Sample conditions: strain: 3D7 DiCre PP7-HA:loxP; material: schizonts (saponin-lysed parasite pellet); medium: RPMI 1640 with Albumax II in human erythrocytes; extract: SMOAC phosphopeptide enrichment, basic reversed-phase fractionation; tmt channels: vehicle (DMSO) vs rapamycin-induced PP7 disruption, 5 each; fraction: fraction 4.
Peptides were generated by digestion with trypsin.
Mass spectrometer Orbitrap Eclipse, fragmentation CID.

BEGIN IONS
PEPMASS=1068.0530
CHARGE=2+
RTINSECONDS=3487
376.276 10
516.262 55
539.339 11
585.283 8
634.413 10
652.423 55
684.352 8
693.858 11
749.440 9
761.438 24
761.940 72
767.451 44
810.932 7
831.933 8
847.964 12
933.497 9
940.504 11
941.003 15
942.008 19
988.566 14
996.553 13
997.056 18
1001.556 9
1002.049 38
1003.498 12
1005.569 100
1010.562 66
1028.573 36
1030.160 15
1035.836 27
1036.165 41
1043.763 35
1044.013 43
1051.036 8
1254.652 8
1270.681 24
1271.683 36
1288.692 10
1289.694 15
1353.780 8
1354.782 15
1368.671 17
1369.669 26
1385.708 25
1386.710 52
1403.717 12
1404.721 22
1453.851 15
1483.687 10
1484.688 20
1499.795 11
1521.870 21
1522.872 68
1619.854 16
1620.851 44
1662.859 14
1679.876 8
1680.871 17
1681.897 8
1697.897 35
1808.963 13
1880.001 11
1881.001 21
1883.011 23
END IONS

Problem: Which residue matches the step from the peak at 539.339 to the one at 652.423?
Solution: The gap amounts to 113.084; the matching residue is leucine or isoleucine (L/I) at residue mass 113.084.

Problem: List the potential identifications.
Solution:
* [+229.1629]-NGDS[+79.9663]VK[+229.1629]NDDIYK[+229.1629] [99%]

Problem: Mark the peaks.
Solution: 652.423 (y3); 516.262 (b3); 767.451 (y4); 1271.683 (b8-98 isotope); 1385.708 (b9-98); 1270.681 (b8-98); 761.438 (y9-98(2+)); 1521.870 (y9-98); 1619.854 (y9); 539.339 (y2); 376.276 (y1); 1483.687 (b9); 634.413 (y3-18); 749.440 (y4-18); 684.352 (b5-98); 1353.780 (y7); 585.283 (b4-98)

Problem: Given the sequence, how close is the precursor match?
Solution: Calc. m/z 1068.0531, error -0.1 ppm.

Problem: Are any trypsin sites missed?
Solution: 1, C-terminal to K6.

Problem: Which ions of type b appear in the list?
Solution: b3 and b9.